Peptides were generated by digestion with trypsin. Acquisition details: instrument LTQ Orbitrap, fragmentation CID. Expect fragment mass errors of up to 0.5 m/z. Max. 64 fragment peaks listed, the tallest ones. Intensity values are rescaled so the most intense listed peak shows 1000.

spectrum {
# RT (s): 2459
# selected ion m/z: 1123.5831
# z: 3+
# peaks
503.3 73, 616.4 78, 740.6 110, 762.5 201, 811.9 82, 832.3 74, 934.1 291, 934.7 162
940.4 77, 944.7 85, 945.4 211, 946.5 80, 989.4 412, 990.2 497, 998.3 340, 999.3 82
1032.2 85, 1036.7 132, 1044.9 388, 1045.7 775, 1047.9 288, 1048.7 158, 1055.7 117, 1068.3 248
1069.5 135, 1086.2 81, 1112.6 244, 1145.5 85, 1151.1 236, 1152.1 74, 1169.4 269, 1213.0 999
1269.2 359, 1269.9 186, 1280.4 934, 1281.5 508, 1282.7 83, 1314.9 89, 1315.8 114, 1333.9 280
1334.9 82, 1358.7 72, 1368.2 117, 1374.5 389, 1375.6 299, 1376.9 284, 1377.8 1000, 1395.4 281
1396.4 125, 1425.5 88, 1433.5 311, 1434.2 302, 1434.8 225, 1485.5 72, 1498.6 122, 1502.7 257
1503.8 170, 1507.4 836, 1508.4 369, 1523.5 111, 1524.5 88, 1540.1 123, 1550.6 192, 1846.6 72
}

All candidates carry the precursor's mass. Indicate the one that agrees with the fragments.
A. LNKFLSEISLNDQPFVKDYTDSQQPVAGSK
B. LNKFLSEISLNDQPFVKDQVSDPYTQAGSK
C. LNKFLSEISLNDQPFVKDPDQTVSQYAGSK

LNKFLSEISLNDQPFVKDPDQTVSQYAGSK (C). Matching b and y ions: 27 for A, 28 for B and 32 for C.

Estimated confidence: confident
Peak assignments: y9 940.4, y10 1068.3, y12 1280.4, y13 1395.4, y14 1523.5, y14++ 762.5, y15++ 811.9, y17++ 934.1, y18++ 998.3, y19++ 1055.7, y20++ 1112.6, y21++ 1169.4, y22++ 1213.0, y23++ 1269.2, y24++ 1333.9, y25++ 1376.9, y26++ 1433.5, y27++ 1507.4, y28+++ 1047.9, b4 503.3, b5 616.4, b7 832.3, b8 945.4, b9 1032.2, b10 1145.5, b12 1374.5, b13 1502.7, b18++ 1044.9, b20++ 1151.1, b23++ 1314.9, b24++ 1358.7, b27++ 1540.1, b28+++ 1045.7, b13-NH3 1485.5, b8 iso1 946.5, y10 iso1 1069.5, y12 iso1 1281.5, b12 iso1 1375.6, y13 iso1 1396.4, b13 iso1 1503.8, y14 iso1 1524.5